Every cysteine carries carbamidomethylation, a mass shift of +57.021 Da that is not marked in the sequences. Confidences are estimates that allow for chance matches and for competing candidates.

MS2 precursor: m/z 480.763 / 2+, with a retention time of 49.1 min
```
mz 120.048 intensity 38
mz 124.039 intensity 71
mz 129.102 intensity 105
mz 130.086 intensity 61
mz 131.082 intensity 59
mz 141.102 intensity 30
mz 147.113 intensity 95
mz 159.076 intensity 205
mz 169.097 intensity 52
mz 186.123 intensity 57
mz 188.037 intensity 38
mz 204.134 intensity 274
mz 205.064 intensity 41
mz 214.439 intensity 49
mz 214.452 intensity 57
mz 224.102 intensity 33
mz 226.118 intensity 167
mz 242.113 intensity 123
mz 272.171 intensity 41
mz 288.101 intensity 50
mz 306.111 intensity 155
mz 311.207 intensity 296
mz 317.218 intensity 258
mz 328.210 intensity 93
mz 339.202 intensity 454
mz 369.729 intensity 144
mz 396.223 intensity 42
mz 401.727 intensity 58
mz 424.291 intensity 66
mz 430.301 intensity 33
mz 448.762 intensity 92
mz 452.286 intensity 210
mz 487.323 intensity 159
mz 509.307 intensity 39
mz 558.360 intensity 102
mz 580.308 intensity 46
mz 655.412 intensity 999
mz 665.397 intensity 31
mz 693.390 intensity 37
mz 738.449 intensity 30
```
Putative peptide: TGM[+15.9949]PAGIIGK
Confidence: very strong
Modifications: oxidation on M3
Molecular formula: C41H73N11O13S
Cleavages seen: 8 of 9
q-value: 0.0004
Precursor neutral mass: 959.511 Da
Order not fixed by the main ion series: T1-G2
Ion assignments:
```
mz 120.048 intensity 38 [?]
mz 124.039 intensity 71 [?]
mz 129.102 intensity 105 [y1-H2O]
mz 130.086 intensity 61 [y1-NH3]
mz 131.082 intensity 59 [a2]
mz 141.102 intensity 30 [internal PA-CO]
mz 147.113 intensity 95 [y1]
mz 159.076 intensity 205 [b2]
mz 169.097 intensity 52 [internal PA]
mz 186.123 intensity 57 [y2-H2O]
mz 188.037 intensity 38 [?]
mz 204.134 intensity 274 [y2]
mz 205.064 intensity 41 [internal GM[+15.9949]]
mz 214.439 intensity 49 [?]
mz 214.452 intensity 57 [?]
mz 224.102 intensity 33 [?]
mz 226.118 intensity 167 [internal PAG]
mz 242.113 intensity 123 [b3-CH4SO]
mz 272.171 intensity 41 [?]
mz 288.101 intensity 50 [b3-H2O]
mz 306.111 intensity 155 [b3]
mz 311.207 intensity 296 [?]
mz 317.218 intensity 258 [y3]
mz 328.210 intensity 93 [y7++]
mz 339.202 intensity 454 [internal PAGI]
mz 369.729 intensity 144 [y8-CH4SO++]
mz 396.223 intensity 42 [?]
mz 401.727 intensity 58 [y8++]
mz 424.291 intensity 66 [?]
mz 430.301 intensity 33 [y4]
mz 448.762 intensity 92 [precursor-CH4SO++]
mz 452.286 intensity 210 [internal PAGII]
mz 487.323 intensity 159 [y5]
mz 509.307 intensity 39 [internal PAGIIG]
mz 558.360 intensity 102 [y6]
mz 580.308 intensity 46 [b7-CH4SO]
mz 655.412 intensity 999 [y7]
mz 665.397 intensity 31 [?]
mz 693.390 intensity 37 [b8-CH4SO]
mz 738.449 intensity 30 [y8-CH4SO]
```

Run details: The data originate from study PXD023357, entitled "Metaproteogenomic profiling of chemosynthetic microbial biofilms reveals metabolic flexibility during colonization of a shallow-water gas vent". The sample: organism: microbial mat metagenome (Epsilon- and Gammaproteobacteria); material: filamentous microbial biofilm; setting: shallow-water marine gas vent, about 3 m depth; extract: total protein, Laemmli buffer and urea, in-gel trypsin digest; method: label-free nanoLC-MS/MS, C18, Q Exactive HF, data-dependent acquisition. The protease here was trypsin.